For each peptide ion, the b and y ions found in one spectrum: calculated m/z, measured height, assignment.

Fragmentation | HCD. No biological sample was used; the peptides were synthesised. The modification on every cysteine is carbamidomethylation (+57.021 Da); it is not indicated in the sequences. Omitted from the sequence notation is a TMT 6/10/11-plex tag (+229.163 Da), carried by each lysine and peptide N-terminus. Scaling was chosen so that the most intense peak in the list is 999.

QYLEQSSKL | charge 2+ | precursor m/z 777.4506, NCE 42
m/z:358.229, relInt:999, annotation:b1
m/z:489.360, relInt:150, annotation:y2
m/z:521.292, relInt:589, annotation:b2
m/z:576.392, relInt:180, annotation:y3
m/z:634.376, relInt:280, annotation:b3
m/z:663.424, relInt:240, annotation:y4
m/z:711.903, relInt:20, annotation:b8++
m/z:763.419, relInt:330, annotation:b4
m/z:791.482, relInt:130, annotation:y5
m/z:891.477, relInt:140, annotation:b5
m/z:920.525, relInt:150, annotation:y6
m/z:978.509, relInt:60, annotation:b6
m/z:1033.609, relInt:70, annotation:y7
m/z:1065.541, relInt:40, annotation:b7
m/z:1196.672, relInt:70, annotation:y8

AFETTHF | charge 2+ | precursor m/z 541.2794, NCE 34
m/z:166.086, relInt:40, annotation:y1
m/z:301.207, relInt:90, annotation:b1
m/z:303.145, relInt:559, annotation:y2
m/z:404.193, relInt:50, annotation:y3
m/z:448.276, relInt:100, annotation:b2
m/z:458.740, relInt:270, annotation:b6++
m/z:505.241, relInt:30, annotation:y4
m/z:577.318, relInt:260, annotation:b3
m/z:678.366, relInt:400, annotation:b4
m/z:779.414, relInt:999, annotation:b5

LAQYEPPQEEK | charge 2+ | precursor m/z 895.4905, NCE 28
m/z:343.254, relInt:190, annotation:b1
m/z:376.276, relInt:170, annotation:y1
m/z:414.291, relInt:190, annotation:b2
m/z:478.766, relInt:80, annotation:y6++
m/z:505.318, relInt:110, annotation:y2
m/z:542.350, relInt:240, annotation:b3
m/z:634.361, relInt:70, annotation:y3
m/z:705.413, relInt:170, annotation:b4
m/z:762.419, relInt:40, annotation:y4
m/z:834.456, relInt:799, annotation:b5
m/z:859.472, relInt:100, annotation:y5
m/z:931.509, relInt:60, annotation:b6
m/z:956.525, relInt:999, annotation:y6
m/z:1085.568, relInt:110, annotation:y7
m/z:1248.631, relInt:110, annotation:y8
m/z:1285.663, relInt:60, annotation:b9
m/z:1376.690, relInt:40, annotation:y9
m/z:1414.705, relInt:50, annotation:b10
m/z:1447.727, relInt:70, annotation:y10

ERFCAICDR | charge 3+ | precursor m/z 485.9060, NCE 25
m/z:175.119, relInt:460, annotation:y1
m/z:258.161, relInt:60, annotation:b2++
m/z:282.134, relInt:20, annotation:y4++
m/z:290.146, relInt:20, annotation:y2
m/z:331.695, relInt:30, annotation:b3++
m/z:359.213, relInt:10, annotation:b1
m/z:411.710, relInt:20, annotation:b4++
m/z:447.229, relInt:30, annotation:b5++
m/z:450.177, relInt:110, annotation:y3
m/z:503.771, relInt:110, annotation:b6++
m/z:549.253, relInt:30, annotation:y8++
m/z:563.261, relInt:100, annotation:y4
m/z:583.786, relInt:70, annotation:b7++
m/z:634.298, relInt:110, annotation:y5
m/z:641.299, relInt:999, annotation:b8++
m/z:662.382, relInt:10, annotation:b3
m/z:941.397, relInt:30, annotation:y7

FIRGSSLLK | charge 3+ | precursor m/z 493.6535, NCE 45
m/z:245.184, relInt:20, annotation:y2++
m/z:323.716, relInt:110, annotation:b3++
m/z:352.226, relInt:60, annotation:b4++
m/z:376.276, relInt:999, annotation:y1
m/z:377.239, relInt:669, annotation:b1
m/z:395.742, relInt:30, annotation:b5++
m/z:439.258, relInt:170, annotation:b6++
m/z:489.360, relInt:869, annotation:y2
m/z:495.319, relInt:70, annotation:y7++
m/z:495.800, relInt:100, annotation:b7++
m/z:551.861, relInt:30, annotation:y8++
m/z:552.342, relInt:70, annotation:b8++
m/z:602.444, relInt:160, annotation:y3
m/z:646.424, relInt:60, annotation:b3
m/z:689.476, relInt:110, annotation:y4
m/z:776.508, relInt:70, annotation:y5
m/z:790.477, relInt:30, annotation:b5
m/z:833.529, relInt:250, annotation:y6
m/z:877.509, relInt:90, annotation:b6
m/z:989.630, relInt:20, annotation:y7
m/z:990.593, relInt:80, annotation:b7
m/z:1103.677, relInt:30, annotation:b8

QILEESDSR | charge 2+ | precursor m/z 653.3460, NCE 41
m/z:175.119, relInt:180, annotation:y1
m/z:262.151, relInt:999, annotation:y2
m/z:358.229, relInt:410, annotation:b1
m/z:377.178, relInt:20, annotation:y3
m/z:464.210, relInt:60, annotation:y4
m/z:471.313, relInt:240, annotation:b2
m/z:584.397, relInt:150, annotation:b3
m/z:593.253, relInt:60, annotation:y5
m/z:713.440, relInt:130, annotation:b4
m/z:722.295, relInt:30, annotation:y6
m/z:835.379, relInt:50, annotation:y7
m/z:842.482, relInt:50, annotation:b5
m/z:929.514, relInt:20, annotation:b6
m/z:948.463, relInt:50, annotation:y8
m/z:1044.541, relInt:60, annotation:b7

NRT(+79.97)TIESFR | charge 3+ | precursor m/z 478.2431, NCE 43
m/z:175.119, relInt:999, annotation:y1
m/z:250.661, relInt:400, annotation:b2++
m/z:322.187, relInt:170, annotation:y2
m/z:326.177, relInt:10, annotation:y5++
m/z:341.168, relInt:90, annotation:b3++
m/z:344.213, relInt:300, annotation:b1
m/z:391.692, relInt:10, annotation:b4++
m/z:409.219, relInt:689, annotation:y3
m/z:448.234, relInt:10, annotation:b5++
m/z:500.314, relInt:20, annotation:b2
m/z:512.755, relInt:20, annotation:b6++
m/z:538.262, relInt:759, annotation:y4
m/z:651.346, relInt:290, annotation:y5
m/z:752.394, relInt:200, annotation:y6

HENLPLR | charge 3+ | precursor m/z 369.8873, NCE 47
m/z:175.119, relInt:999, annotation:y1
m/z:184.118, relInt:270, annotation:b1++
m/z:193.132, relInt:110, annotation:y3++
m/z:248.639, relInt:60, annotation:b2++
m/z:288.203, relInt:270, annotation:y2
m/z:305.661, relInt:60, annotation:b3++
m/z:367.229, relInt:969, annotation:b1
m/z:385.256, relInt:430, annotation:y3
m/z:496.272, relInt:230, annotation:b2
m/z:498.340, relInt:30, annotation:y4
m/z:610.315, relInt:60, annotation:b3
m/z:612.383, relInt:10, annotation:y5